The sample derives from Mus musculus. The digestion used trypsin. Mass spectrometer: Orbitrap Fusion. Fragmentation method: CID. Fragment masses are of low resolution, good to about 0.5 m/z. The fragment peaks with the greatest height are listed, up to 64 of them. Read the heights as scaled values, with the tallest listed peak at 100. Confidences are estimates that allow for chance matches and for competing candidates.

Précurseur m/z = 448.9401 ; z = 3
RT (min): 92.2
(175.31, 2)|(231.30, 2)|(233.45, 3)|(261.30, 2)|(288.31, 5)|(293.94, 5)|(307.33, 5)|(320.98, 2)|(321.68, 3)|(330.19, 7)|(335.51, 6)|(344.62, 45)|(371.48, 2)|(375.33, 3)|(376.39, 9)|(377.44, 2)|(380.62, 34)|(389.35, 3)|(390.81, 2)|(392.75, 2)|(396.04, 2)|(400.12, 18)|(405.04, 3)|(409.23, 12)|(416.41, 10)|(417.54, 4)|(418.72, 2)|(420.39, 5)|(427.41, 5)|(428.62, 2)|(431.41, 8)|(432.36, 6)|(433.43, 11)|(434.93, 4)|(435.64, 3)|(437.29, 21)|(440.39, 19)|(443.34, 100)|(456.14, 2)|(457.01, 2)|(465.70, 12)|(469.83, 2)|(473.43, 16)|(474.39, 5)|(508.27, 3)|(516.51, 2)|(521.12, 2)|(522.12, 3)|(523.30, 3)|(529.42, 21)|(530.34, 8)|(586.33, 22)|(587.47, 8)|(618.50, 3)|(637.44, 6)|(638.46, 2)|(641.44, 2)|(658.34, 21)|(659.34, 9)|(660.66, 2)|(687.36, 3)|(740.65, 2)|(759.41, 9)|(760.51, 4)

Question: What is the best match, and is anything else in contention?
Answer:
1. DK(+229.16)LTELQLR [98%]

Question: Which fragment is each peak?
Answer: 288.31 -> y2; 344.62 -> b4^2; 380.62 -> y6^2; 409.23 -> b5^2; 416.41 -> y3; 443.34 -> prec-H2O^3; 465.70 -> b6^2; 473.43 -> b2; 474.39 -> b2 iso1; 529.42 -> y4 or b7^2; 586.33 -> b3; 587.47 -> b3 iso1; 658.34 -> y5; 659.34 -> y5 iso1; 687.36 -> b4; 759.41 -> y6; 760.51 -> y6 iso1

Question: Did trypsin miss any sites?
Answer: 1 in total, after K2.

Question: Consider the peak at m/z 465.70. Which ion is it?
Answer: At m/z 465.70: b6^2, corresponding to the first 6 residues (DKLTEL), charge 2+.

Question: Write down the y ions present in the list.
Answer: y2, y3, y5 and y6.

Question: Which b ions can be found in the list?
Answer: b2, b3, b4, b5 and b6.